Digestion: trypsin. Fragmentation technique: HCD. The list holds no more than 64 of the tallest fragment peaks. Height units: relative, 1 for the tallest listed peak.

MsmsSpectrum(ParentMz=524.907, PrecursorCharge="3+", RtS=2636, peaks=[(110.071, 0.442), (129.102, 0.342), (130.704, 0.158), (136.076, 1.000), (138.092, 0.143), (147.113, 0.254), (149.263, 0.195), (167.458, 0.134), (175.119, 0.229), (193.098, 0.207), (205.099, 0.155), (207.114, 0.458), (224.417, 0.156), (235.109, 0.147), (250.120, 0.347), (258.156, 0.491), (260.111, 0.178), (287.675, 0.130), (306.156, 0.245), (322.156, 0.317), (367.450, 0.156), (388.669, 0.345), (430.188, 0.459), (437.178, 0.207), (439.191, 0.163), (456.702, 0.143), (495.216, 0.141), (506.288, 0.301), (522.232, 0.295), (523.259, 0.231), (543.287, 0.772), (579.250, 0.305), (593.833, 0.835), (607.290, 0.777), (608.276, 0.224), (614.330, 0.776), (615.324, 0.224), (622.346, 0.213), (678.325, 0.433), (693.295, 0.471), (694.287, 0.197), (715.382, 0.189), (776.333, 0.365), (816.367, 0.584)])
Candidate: [+26.0157]-AAHSEGNTTAGLDM[+15.9949]R (0.75) or none of these (0.25)
Measured neutral mass: 1571.699 Da
Identified fragments:
m/z 175.119: y(1)
m/z 322.156: y(2)
m/z 437.178: y(3)
m/z 607.290: y(5)
m/z 678.325: y(6)
m/z 306.156: b(3)
m/z 522.232: b(5)
m/z 579.250: b(6)
m/z 693.295: b(7)
m/z 258.156: y(2)-CH4SO
m/z 543.287: y(5)-CH4SO
m/z 614.330: y(6)-CH4SO
m/z 776.333: b(8)-H2O
m/z 388.669: b(8)-H2O(2+)
m/z 439.191: b(9)-H2O(2+)
m/z 110.071: imm(H)